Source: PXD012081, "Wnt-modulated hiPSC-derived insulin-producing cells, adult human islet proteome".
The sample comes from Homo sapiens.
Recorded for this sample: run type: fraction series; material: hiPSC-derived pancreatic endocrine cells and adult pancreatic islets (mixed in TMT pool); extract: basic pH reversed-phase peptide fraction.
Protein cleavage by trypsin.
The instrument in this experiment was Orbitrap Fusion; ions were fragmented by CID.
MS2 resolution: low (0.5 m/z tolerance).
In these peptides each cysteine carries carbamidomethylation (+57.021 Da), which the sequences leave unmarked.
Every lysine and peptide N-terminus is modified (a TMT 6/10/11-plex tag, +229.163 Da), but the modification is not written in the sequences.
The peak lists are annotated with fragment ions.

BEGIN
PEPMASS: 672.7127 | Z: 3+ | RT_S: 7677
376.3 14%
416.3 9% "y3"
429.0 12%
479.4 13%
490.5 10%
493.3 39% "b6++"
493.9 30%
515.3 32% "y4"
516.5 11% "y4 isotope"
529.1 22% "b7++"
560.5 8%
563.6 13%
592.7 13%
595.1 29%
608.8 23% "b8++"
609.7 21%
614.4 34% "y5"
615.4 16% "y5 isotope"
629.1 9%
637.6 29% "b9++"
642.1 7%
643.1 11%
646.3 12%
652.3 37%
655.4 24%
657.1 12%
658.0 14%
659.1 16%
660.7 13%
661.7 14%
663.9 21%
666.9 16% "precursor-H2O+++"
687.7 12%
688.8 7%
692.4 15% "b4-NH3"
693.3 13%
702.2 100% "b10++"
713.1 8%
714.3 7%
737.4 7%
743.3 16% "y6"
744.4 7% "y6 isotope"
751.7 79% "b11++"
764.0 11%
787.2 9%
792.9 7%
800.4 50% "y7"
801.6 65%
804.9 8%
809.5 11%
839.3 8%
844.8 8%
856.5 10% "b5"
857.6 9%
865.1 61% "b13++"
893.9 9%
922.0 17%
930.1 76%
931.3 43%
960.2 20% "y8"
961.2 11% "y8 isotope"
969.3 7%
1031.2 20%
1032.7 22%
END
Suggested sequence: LRPLFEACGEVVQIR
Chance of being right: 0.99
Modified residues: only the fixed ones | Elemental formula: C87[13C]4H151N24[15N]O24S | Calculated mass: 2015.1189 Da | Matched intensity: 45% | Cleavages seen: 9 of 14 | Species: Homo sapiens | Measured neutral mass: 2015.116 Da | Stretches of unproven order: L1-F5, I14-R15